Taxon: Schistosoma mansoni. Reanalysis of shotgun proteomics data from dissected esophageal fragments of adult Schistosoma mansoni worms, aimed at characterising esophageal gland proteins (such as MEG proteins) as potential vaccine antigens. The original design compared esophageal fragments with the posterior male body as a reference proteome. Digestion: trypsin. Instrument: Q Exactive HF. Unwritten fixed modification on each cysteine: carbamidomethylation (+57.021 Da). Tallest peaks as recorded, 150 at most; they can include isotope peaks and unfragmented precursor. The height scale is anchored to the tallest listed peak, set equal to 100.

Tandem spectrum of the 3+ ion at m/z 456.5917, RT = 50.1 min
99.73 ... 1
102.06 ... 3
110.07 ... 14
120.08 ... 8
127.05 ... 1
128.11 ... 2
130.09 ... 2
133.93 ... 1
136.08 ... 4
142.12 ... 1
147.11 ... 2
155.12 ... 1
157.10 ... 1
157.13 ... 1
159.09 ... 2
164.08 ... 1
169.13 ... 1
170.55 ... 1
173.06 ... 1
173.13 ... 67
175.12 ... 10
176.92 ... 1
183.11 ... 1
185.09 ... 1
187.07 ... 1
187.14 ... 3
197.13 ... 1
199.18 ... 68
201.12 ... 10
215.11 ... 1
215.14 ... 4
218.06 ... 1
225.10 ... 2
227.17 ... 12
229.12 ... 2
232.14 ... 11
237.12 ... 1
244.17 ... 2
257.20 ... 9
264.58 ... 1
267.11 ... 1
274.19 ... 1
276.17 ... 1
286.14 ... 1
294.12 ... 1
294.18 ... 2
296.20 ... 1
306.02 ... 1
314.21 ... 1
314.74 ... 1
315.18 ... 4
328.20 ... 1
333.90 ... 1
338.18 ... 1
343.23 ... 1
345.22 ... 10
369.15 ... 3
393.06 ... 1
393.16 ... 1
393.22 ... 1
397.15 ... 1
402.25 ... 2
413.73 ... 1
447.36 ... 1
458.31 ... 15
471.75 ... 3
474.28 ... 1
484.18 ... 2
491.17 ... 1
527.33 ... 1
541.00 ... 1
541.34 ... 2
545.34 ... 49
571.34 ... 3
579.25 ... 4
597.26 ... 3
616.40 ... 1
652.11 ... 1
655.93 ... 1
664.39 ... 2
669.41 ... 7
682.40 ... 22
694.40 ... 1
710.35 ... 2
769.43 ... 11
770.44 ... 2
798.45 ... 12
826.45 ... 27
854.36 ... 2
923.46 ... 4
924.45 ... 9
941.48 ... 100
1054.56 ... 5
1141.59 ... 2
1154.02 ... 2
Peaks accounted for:
- y1 +R, 175.12
- y2 +G, 232.14
- y3 +I, 345.22
- y4 +I, 458.31
- y5 +S, 545.34
- y6 +H, 682.40
- y7 +S, 769.43
- y8 +G, 826.45
- y8(2+), 413.73
- y9 +N[+0.9840], 941.48
- y10 +L, 1054.56
- y11 +S, 1141.59
- b2 +LI, 227.17
- b3 +S, 314.21
- y2-17, 215.11
- y3-17, 328.20
- y5-18, 527.33
- y6-18, 664.39
- y9-18, 923.46
- y9-17, 924.45
- b3-18, 296.20
- a2, 199.18
- int. N[+0.9840]G, 173.06
- int. IS-28, 173.13
- int. IS-18, 183.11
- int. IS, 201.12
- int. SH, 225.10
- int. LN[+0.9840], 229.12
- int. LN[+0.9840]G, 286.14
- int. HSI, 338.18
- int. GSHS, 369.15
- int. N[+0.9840]GSH, 397.15
- Imm-H, 110.07
- y7 iso1, 770.44
Putative peptide: LISLN[+0.9840]GSHSIIGR
Probability correct: 0.99
Modifications: deamidation on N5; Molecular formula: C59H102N18O19; Theoretical neutral mass: 1366.7569 Da; Precursor mass error: -2.6 ppm; Explained intensity: 79%; Observed mass: 1366.753 Da